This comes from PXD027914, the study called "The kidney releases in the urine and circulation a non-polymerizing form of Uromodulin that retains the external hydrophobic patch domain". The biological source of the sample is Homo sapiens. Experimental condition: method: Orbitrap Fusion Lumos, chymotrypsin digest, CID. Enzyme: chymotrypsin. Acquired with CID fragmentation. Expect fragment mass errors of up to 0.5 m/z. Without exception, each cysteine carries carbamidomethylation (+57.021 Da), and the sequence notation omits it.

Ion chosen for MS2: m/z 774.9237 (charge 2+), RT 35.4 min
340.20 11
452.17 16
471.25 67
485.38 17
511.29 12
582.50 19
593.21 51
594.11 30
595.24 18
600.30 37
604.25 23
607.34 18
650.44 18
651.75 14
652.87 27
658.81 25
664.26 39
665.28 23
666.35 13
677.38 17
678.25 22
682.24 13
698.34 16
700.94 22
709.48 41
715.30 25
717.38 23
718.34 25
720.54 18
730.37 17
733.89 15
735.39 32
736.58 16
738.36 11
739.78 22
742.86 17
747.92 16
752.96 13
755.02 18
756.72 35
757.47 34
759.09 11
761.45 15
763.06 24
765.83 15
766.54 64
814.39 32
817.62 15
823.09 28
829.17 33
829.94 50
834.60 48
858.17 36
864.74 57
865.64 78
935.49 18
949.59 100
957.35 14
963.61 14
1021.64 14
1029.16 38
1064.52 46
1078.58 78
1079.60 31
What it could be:
1. DKLKHLVDEPQNL, 99%
PTMs: none
Molecular formula: C68H113N19O22
Share of listed intensity explained: 37%
Species: Bos taurus
Measured neutral mass: 1547.833 Da
Order taken from the database: D1-K4, H5-L6, P10-N12
Peak annotations: b3-NH3 at 340.20, y4 at 471.25, b4 at 485.38, y5 at 600.30, y6-NH3 at 698.34, b12++ at 709.48, y6 at 715.30, y12++ or b6-H2O at 717.38, b6-NH3 at 718.34, b6 at 735.39, b6 isotope at 736.58, precursor-H2O++ at 765.83, y7 at 814.39, b7 at 834.60, b8 at 949.59, y9 at 1064.52, b9 at 1078.58, b9 isotope at 1079.60